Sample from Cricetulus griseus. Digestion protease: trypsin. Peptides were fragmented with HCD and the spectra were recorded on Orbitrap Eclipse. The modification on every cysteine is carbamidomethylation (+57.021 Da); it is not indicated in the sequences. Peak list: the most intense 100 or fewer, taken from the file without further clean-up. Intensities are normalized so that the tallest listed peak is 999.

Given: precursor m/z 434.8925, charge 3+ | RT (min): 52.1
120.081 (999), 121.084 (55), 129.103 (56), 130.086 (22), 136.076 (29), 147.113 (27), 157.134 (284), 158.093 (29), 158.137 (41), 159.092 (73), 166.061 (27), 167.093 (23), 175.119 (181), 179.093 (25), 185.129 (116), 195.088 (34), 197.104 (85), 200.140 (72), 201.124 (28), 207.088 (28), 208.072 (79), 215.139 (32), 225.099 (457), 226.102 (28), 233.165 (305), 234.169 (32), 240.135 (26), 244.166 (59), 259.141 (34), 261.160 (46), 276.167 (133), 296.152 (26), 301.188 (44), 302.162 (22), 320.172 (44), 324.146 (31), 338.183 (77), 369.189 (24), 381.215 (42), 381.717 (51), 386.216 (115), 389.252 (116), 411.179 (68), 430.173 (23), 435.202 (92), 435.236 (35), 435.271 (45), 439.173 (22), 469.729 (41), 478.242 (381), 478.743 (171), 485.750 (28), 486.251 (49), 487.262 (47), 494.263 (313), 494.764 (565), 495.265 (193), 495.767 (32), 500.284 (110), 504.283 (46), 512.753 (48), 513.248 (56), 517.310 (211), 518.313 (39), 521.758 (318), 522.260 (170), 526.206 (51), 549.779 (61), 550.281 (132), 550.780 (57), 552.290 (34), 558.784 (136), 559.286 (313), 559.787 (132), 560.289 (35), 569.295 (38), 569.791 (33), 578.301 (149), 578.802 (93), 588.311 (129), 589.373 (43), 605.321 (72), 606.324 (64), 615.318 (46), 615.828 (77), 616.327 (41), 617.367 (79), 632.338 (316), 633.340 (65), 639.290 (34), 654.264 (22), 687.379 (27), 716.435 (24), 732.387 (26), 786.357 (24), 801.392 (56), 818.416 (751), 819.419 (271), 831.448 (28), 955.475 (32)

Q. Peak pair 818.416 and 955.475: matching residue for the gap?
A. Difference 137.059, in line with histidine (H) (residue mass 137.059).

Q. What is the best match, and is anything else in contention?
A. FLSHWDQITR, 99%

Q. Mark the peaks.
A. 120.081 -> immonium F, 121.084 -> immonium F isotope, 158.093 -> y1-NH3, 159.092 -> immonium W, 175.119 -> y1, 197.104 -> int SH-CO, 201.124 -> int LS, 207.088 -> int SH-H2O, 215.139 -> int IT, 225.099 -> int SH, 226.102 -> int SH isotope, 233.165 -> a2, 234.169 -> a2 isotope, 259.141 -> y2-NH3, 261.160 -> b2, 276.167 -> y2, 296.152 -> int HW-CO, 320.172 -> int LSH-H2O, 324.146 -> int HW, 338.183 -> int LSH, 389.252 -> y3, 411.179 -> int SHW, 430.173 -> int WDQ, 439.173 -> int HWD, 469.729 -> y7-NH3++, 478.242 -> y7++, 478.743 -> y7++ isotope, 500.284 -> y4-NH3, 512.753 -> y8-H2O++, 513.248 -> y8-NH3++, 517.310 -> y4, 518.313 -> y4 isotope, 521.758 -> y8++, 522.260 -> y8++ isotope, 526.206 -> int SHWD, 569.295 -> y9-H2O++, 578.301 -> y9++, 578.802 -> y9++ isotope, 632.338 -> y5, 633.340 -> y5 isotope, 786.357 -> b6, 801.392 -> y6-NH3, 818.416 -> y6, 819.419 -> y6 isotope, 955.475 -> y7
Probable co-eluting peptide: KFDILVTTPNR/3 at m/z 435.25, with 386.216 -> y3, 487.262 -> y4, 504.283 -> b4, 588.311 -> y5, 617.367 -> b5, 687.379 -> y6, 716.435 -> b6